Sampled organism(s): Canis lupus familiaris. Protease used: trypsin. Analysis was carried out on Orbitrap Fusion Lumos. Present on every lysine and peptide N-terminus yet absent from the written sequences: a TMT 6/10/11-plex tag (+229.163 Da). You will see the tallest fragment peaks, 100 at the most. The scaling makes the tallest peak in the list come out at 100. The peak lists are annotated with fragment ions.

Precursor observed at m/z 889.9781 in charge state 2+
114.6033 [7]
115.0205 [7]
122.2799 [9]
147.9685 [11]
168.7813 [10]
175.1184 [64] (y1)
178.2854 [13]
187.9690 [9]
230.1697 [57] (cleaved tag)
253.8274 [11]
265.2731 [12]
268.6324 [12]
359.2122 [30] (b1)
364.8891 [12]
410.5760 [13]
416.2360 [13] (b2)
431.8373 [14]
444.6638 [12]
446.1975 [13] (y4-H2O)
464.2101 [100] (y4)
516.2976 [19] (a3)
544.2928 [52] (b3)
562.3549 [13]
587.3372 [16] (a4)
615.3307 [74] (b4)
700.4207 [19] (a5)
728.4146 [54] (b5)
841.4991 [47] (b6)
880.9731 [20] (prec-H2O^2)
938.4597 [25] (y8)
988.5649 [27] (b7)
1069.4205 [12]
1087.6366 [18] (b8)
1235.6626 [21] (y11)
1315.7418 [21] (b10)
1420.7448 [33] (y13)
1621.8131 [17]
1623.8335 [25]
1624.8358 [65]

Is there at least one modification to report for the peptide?
Negative.

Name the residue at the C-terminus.
Arginine [R].

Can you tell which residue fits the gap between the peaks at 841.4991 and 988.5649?
They sit 147.0658 apart, and that matches phenylalanine (F) (residue mass 147.0684).

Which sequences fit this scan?
EGQAIIFVIDSSDR (confidence 0.99)

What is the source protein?
ADP-ribosylation factor-like protein 6 (ARL6, A0A8P0PK66), residues 86 to 99.

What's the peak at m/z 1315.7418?
Assignment for m/z 1315.7418: b10, i.e. the first 10 residues (EGQAIIFVID), charge 1+.